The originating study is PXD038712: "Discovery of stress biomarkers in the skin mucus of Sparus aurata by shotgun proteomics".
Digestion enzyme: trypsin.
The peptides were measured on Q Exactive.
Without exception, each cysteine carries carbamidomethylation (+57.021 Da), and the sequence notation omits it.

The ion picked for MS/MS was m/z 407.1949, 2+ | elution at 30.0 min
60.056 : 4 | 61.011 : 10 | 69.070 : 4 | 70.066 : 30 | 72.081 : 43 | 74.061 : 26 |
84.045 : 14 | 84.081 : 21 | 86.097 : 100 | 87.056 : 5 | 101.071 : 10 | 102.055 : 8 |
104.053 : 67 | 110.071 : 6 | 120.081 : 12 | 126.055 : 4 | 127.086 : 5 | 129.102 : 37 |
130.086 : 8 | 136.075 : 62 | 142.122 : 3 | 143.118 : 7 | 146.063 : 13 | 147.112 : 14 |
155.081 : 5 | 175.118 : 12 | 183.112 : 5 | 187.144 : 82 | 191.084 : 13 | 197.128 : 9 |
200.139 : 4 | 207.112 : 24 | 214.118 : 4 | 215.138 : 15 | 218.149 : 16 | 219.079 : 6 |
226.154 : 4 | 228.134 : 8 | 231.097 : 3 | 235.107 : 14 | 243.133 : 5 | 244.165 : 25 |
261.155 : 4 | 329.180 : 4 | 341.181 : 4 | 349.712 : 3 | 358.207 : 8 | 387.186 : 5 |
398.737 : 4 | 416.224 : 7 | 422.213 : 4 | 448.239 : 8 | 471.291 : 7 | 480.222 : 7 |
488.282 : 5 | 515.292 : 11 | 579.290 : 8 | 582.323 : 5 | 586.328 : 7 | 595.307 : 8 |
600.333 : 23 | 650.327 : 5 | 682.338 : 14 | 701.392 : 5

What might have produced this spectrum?
1) MSFTEAK - very high

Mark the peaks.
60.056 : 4 unknown | 61.011 : 10 unknown | 69.070 : 4 unknown | 70.066 : 30 unknown | 72.081 : 43 unknown | 74.061 : 26 T immonium |
84.045 : 14 E-H2O immonium | 84.081 : 21 K-NH3 immonium | 86.097 : 100 unknown | 87.056 : 5 unknown | 101.071 : 10 unknown | 102.055 : 8 E immonium |
104.053 : 67 M immonium | 110.071 : 6 unknown | 120.081 : 12 F immonium | 126.055 : 4 unknown | 127.086 : 5 unknown | 129.102 : 37 y1-H2O |
130.086 : 8 y1-NH3 | 136.075 : 62 unknown | 142.122 : 3 unknown | 143.118 : 7 unknown | 146.063 : 13 unknown | 147.112 : 14 y1 |
155.081 : 5 unknown | 175.118 : 12 unknown | 183.112 : 5 unknown | 187.144 : 82 unknown | 191.084 : 13 a2 | 197.128 : 9 unknown |
200.139 : 4 y2-H2O | 207.112 : 24 unknown | 214.118 : 4 unknown | 215.138 : 15 unknown | 218.149 : 16 y2 | 219.079 : 6 b2 |
226.154 : 4 unknown | 228.134 : 8 unknown | 231.097 : 3 unknown | 235.107 : 14 unknown | 243.133 : 5 unknown | 244.165 : 25 unknown |
261.155 : 4 unknown | 329.180 : 4 y3-H2O | 341.181 : 4 unknown | 349.712 : 3 unknown | 358.207 : 8 unknown | 387.186 : 5 unknown |
398.737 : 4 unknown | 416.224 : 7 unknown | 422.213 : 4 unknown | 448.239 : 8 y4 | 471.291 : 7 unknown | 480.222 : 7 unknown |
488.282 : 5 unknown | 515.292 : 11 unknown | 579.290 : 8 unknown | 582.323 : 5 unknown | 586.328 : 7 unknown | 595.307 : 8 y5 |
600.333 : 23 unknown | 650.327 : 5 unknown | 682.338 : 14 y6 | 701.392 : 5 unknown

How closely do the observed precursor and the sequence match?
m/z (calc) = 407.1942; error = +1.7 ppm.

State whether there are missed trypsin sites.
Missed cleavages: none.